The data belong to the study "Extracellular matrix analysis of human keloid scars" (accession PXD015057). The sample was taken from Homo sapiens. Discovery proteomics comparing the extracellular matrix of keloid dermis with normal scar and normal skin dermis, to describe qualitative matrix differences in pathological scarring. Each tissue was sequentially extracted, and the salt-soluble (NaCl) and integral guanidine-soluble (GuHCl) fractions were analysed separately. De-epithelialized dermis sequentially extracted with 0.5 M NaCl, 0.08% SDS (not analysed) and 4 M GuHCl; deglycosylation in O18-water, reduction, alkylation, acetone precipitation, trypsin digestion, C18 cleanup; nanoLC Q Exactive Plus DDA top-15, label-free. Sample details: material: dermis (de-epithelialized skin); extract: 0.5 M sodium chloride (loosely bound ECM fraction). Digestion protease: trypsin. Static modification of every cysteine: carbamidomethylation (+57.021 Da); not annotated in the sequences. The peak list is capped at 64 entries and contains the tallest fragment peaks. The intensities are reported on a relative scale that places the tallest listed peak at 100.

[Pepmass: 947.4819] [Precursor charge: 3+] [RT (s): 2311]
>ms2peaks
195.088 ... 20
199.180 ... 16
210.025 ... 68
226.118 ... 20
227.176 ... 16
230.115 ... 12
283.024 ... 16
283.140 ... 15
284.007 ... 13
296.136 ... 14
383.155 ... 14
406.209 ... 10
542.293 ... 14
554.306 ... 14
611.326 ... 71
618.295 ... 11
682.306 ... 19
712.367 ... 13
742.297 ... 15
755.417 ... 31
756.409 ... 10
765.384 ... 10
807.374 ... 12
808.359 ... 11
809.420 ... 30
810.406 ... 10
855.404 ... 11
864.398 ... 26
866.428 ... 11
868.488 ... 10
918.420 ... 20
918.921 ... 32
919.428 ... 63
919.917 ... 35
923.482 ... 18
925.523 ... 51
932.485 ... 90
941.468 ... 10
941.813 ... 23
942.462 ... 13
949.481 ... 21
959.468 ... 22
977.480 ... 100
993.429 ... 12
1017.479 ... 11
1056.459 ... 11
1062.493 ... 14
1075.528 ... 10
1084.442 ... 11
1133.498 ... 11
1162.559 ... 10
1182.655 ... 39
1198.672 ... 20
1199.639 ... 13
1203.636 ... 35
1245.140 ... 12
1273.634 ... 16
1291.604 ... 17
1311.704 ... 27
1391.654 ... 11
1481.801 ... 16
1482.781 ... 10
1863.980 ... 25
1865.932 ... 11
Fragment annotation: none
First choice: unknown